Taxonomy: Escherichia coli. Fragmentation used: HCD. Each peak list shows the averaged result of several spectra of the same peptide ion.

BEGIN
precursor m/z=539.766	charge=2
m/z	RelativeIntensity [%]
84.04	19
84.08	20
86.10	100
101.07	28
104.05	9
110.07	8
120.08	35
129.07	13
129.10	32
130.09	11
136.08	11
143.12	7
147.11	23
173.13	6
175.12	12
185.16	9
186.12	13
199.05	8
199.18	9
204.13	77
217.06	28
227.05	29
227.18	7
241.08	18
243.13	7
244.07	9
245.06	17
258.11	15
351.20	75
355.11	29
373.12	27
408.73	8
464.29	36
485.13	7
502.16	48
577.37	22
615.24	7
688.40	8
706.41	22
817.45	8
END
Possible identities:
1) C(pyrocam)TQELLFGK, probability 0.99
PTMs: cyclised carbamidomethylation on C1
Theoretical neutral mass: 1077.5165 Da
Explained intensity: 87%
Bond coverage: 7 of 8
Source protein: Aspartate aminotransferase (aspC, P00509)
Residues: 77-85
Order not shown by the fragments: C1-T2
Matched peaks:
mz,ion
86.10,L/I immonium
204.13,y2
351.20,y3
502.16,b4
464.29,y4
120.08,F immonium
129.10,y1-H2O
355.11,b3-H2O
227.05,b2-H2O
101.07,Q immonium
217.06,a2
373.12,b3
147.11,y1
706.41,y6
577.37,y5
84.08,K-NH3 immonium
84.04,E-H2O immonium
245.06,b2
258.11,internal-QE
186.12,y2-H2O
130.09,y1-NH3
199.18,internal-LL-CO
817.45,y7-NH3
408.73,y7-H2O++
688.40,y6-H2O
615.24,b5
243.13,internal-EL
227.18,internal-LL
485.13,b4-NH3